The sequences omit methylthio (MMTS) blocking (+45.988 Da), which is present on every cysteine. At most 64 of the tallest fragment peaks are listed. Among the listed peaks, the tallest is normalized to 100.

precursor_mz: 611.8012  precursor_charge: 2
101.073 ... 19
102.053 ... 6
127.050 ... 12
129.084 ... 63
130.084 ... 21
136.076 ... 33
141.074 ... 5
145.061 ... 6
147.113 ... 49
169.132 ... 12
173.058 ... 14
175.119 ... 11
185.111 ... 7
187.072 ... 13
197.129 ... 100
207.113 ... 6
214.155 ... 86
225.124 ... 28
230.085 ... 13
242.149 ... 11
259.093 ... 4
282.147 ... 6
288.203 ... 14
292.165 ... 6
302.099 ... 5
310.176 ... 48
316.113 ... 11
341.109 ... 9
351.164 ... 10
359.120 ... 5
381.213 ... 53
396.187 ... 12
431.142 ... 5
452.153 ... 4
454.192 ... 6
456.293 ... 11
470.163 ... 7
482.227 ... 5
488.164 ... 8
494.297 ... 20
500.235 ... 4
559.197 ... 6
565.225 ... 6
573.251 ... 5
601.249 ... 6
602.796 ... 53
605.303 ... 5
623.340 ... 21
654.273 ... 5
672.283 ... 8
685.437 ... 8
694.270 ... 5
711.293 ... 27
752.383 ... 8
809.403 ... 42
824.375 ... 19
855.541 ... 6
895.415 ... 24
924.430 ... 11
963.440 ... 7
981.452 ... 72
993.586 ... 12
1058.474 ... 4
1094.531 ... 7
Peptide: QIGDGEEIAYK
Confidence in the match: 99%
Competing matches: none
Modified residues: none
Calculated mass: 1221.5877 Da
Precursor error: +0.1 ppm
Backbone bonds with an ion: 10 of 10
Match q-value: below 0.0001
Measured neutral mass: 1221.588 Da
Residues the ladder does not order: none
Peak identities:
y1-NH3	130.084
Y immonium	136.076
y1	147.113
internal GE	187.072
a2	214.155
b2-NH3	225.124
b2	242.149
internal EE	259.093
b3-NH3	282.147
y2-H2O	292.165
internal DGE	302.099
y2	310.176
internal GEE	316.113
internal GDGE	359.120
y3	381.213
b4-H2O	396.187
internal DGEE	431.142
b5-NH3	454.192
y9-H2O²⁺	482.227
y4	494.297
p-H2O²⁺	602.796
y5	623.340
b7-H2O	711.293
y6	752.383
y7	809.403
b8-H2O	824.375
b9-H2O	895.415
y8	924.430
y9-H2O	963.440
y9	981.452
b10-H2O	1058.474
y10	1094.531

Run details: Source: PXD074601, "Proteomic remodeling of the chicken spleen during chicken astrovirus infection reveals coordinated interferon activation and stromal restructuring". The biological material was derived from Gallus gallus. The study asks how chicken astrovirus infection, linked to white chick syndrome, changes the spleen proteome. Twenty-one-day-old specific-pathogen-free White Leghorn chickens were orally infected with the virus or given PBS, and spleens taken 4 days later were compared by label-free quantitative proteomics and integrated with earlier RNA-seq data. The sample: strain: specific-pathogen-free White Leghorn; material: spleen; time: 4 days post-infection. Protease for the digest: trypsin. MS instrument: Q Exactive.